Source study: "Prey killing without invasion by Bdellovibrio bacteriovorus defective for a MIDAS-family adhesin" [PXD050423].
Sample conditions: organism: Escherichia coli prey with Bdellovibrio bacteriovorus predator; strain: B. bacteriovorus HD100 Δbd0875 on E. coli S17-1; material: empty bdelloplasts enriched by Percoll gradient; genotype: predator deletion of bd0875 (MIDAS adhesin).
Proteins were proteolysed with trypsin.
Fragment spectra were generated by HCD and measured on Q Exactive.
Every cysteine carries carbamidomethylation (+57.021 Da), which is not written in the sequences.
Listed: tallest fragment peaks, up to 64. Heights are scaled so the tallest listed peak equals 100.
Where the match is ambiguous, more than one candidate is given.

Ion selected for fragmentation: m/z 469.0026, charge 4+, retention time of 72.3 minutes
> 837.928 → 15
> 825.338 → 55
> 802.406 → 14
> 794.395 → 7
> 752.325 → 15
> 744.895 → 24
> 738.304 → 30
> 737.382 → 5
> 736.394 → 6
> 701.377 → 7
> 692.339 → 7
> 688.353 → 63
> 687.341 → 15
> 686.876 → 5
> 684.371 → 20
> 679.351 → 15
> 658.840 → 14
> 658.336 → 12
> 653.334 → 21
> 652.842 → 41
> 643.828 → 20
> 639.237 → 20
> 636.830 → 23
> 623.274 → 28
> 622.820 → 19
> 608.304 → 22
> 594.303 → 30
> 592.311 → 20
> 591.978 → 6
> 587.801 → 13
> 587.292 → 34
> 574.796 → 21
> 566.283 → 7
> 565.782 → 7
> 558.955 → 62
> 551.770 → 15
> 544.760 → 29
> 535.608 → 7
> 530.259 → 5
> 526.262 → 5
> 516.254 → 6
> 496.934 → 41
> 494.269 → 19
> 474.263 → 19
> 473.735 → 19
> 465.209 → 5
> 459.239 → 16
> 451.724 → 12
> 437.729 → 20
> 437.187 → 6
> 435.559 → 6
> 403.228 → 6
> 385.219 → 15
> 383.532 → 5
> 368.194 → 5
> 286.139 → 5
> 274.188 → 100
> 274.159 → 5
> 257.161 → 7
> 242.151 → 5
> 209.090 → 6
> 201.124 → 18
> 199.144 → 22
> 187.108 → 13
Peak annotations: no ion series assigned
Best candidate: no reliable match
Neutral mass: 1871.981 Da